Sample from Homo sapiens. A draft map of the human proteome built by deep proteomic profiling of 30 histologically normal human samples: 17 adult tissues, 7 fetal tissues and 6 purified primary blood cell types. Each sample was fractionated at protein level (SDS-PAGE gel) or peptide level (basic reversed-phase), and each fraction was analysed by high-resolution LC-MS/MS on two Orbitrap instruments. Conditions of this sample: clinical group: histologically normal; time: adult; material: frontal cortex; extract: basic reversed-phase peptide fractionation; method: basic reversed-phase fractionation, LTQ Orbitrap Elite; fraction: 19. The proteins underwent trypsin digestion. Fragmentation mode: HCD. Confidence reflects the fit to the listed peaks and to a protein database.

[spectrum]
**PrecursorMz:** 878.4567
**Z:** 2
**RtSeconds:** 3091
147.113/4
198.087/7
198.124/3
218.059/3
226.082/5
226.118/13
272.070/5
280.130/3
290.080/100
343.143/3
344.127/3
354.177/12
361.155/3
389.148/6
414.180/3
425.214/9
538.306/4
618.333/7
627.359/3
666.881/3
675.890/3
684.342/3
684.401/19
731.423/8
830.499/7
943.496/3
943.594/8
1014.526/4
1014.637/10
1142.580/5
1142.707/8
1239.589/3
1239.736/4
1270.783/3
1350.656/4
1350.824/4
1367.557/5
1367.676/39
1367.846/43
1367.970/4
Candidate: (carb)-N(deam)MVPQQALVIREGEK
Confidence: strong, 90%
Molecular formula: C74H126N22O25S
Calculated monoisotopic mass: 1754.8985 Da
Cleavages seen: 4 of 14
Measured neutral mass: 1754.899 Da
Order taken from the database: N1-M2, P4-I10, R11-E14
Matched peaks: 147.113 [y1+]; 618.333 [y5+]; 290.080 [b2+]; 389.148 [b3+]; 272.070 [b2-H2O+]; 361.155 [a3+]; 354.177 [PQQ internal]; 425.214 [PQQA internal]